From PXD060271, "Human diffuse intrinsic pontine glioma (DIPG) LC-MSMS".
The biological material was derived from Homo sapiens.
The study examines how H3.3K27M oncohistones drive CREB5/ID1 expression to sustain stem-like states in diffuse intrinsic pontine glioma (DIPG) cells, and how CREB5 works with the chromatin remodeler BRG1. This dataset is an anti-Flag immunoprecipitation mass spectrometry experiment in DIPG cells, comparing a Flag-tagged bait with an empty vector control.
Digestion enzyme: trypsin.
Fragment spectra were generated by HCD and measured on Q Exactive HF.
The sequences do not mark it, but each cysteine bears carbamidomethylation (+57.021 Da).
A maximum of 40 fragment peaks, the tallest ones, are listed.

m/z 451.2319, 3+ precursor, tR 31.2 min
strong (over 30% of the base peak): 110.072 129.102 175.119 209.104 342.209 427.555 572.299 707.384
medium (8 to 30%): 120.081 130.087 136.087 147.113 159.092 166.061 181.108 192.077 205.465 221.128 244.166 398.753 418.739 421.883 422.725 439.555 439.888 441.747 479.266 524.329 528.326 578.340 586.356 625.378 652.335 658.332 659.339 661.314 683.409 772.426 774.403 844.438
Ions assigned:
175.119	y1
578.340	y4
707.384	y5
844.438	y6
422.725	y6++
479.266	y7++
572.299	y9++
427.555	y10+++
209.104	b2
181.108	a2
110.072	Imm-H
120.081	Imm-F
What it could be:
- AHGELHEQFKR, fairly high
Molecular formula: C59H90N20O17
Precursor error: -4.0 ppm
Protein's organism: Homo sapiens
Neutral mass: 1350.674 Da
Order taken from the database: G3-E4, Q8-K10